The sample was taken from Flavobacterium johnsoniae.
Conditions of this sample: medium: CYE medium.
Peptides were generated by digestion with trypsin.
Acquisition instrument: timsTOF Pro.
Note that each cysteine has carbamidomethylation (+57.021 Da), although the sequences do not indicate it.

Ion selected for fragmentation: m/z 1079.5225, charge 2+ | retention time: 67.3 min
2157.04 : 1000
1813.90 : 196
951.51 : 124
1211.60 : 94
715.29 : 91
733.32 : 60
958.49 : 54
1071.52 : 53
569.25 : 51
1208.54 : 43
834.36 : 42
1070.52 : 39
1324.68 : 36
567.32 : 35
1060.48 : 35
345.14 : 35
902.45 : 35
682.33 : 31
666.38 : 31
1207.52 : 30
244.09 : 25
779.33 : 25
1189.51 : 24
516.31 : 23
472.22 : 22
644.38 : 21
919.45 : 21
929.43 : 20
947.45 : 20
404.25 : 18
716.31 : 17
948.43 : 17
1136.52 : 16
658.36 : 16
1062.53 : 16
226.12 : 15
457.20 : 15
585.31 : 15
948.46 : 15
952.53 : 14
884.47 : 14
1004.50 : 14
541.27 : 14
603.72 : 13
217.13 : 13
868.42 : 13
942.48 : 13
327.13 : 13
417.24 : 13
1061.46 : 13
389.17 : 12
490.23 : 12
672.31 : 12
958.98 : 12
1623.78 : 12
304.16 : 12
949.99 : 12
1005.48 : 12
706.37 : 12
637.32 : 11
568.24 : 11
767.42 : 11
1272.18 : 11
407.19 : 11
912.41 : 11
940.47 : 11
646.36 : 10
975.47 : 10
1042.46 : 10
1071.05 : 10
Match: ENTPQYTIMEPSTVYGISK, secure
PTMs: none; Calculated monoisotopic mass: 2157.0300 Da; Precursor mass error: +0.2 ppm; Cleavages seen: 10 of 18; Taxon: Flavobacterium johnsoniae; Order not fixed by the main ion series: E1-N2, P4-Y6, M9-E10, P11-S12, G16-K19
Peak assignments: [(404.25, "y(4)"), (567.32, "y(5) +Y"), (666.38, "y(6) +V"), (767.42, "y(7) +T"), (951.51, "y(9) +PS"), (1211.60, "y(11) +ME"), (1324.68, "y(12) +I"), (1813.90, "y(16)"), (244.09, "b(2) +EN"), (345.14, "b(3) +T"), (733.32, "b(6) +PQY"), (834.36, "b(7) +T"), (947.45, "b(8) +I"), (1207.52, "b(10) +ME"), (327.13, "b(3)-H2O"), (715.29, "b(6)-H2O"), (929.43, "b(8)-H2O"), (1060.48, "b(9)-H2O"), (1061.46, "b(9)-NH3"), (1189.51, "b(10)-H2O"), (919.45, "a(8)"), (1070.52, "parent-H2O++"), (490.23, "internal TPQY")]